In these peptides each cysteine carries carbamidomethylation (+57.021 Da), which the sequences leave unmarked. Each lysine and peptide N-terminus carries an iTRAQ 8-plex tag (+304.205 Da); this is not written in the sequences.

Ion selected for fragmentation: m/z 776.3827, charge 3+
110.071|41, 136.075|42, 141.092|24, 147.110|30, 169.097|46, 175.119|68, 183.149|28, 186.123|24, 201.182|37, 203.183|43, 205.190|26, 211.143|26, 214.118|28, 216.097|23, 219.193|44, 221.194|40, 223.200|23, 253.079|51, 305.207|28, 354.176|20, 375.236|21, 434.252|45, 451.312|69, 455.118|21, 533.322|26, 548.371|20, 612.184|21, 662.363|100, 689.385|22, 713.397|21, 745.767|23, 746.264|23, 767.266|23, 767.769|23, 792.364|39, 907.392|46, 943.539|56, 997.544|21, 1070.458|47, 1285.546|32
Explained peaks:
175.119,y_1 +R
375.236,y_3 +SL
792.364,y_6 +CQE
907.392,y_7 +D
1070.458,y_8 +Y
1285.546,y_10 +SQ
434.252,b_1 +E
533.322,b_2 +V
662.363,b_3 +E
943.539,b_6 +LPA
136.075,Y immonium
Best hit: EVELPAVSQYDCQESLR - 99%
Mods: only the fixed ones | Monoisotopic mass: 2326.1418 Da | Mass error: -6.7 ppm | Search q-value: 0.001 | Residues whose order the peaks leave open: L4-A6, S8-Q9, C12-E14, S15-L16

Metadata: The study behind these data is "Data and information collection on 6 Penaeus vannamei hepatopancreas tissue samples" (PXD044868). The sample derives from Penaeus vannamei. Conditions of this sample: material: hepatopancreas; treatment: white spot syndrome virus infection; time: 12 h post infection. The digest was prepared with trypsin. Spectra from Q Exactive HF.